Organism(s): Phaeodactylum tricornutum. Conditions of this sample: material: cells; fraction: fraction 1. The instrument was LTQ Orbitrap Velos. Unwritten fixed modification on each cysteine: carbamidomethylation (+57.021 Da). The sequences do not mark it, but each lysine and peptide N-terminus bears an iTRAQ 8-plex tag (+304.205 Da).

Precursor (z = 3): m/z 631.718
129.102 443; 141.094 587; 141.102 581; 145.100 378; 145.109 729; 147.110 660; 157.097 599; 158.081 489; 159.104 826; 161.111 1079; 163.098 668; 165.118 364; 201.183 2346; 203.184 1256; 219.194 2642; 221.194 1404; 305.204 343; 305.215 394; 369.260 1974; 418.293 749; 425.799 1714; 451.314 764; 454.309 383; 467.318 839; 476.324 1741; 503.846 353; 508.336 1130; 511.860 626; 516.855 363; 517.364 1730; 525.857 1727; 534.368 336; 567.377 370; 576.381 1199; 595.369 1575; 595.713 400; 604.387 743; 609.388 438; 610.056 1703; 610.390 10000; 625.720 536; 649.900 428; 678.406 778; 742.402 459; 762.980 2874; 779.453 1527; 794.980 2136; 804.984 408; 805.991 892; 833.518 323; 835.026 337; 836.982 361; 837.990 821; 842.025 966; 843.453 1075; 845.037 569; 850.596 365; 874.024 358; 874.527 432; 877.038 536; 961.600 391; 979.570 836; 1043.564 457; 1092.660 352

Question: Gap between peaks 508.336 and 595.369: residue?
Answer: It works out to 87.033, which fits serine (S) (residue mass 87.032).

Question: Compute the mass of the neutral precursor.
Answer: Subtract 1.00728 from the m/z and multiply the result by 3: 1892.132 Da.

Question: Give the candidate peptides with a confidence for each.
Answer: KITVTM[Oxidation]SGK (secure, 99%)

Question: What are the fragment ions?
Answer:
whole tag: 305.215
b1++: 369.260
b2++: 425.799
y1: 451.314
b3-H2O++: 467.318
b3++: 476.324
y2: 508.336
b4-H2O++: 516.855
b4++: 525.857
b5-H2O++: 567.377
b5++: 576.381
y3: 595.369
precursor-CH4SO+++: 610.390
precursor-H2O+++: 625.720
b6++: 649.900
y4-CH4SO: 678.406
y4: 742.402
y5-CH4SO: 779.453
y5: 843.453
b2: 850.596
y7-CH4SO: 979.570
y7: 1043.564
y8-CH4SO: 1092.660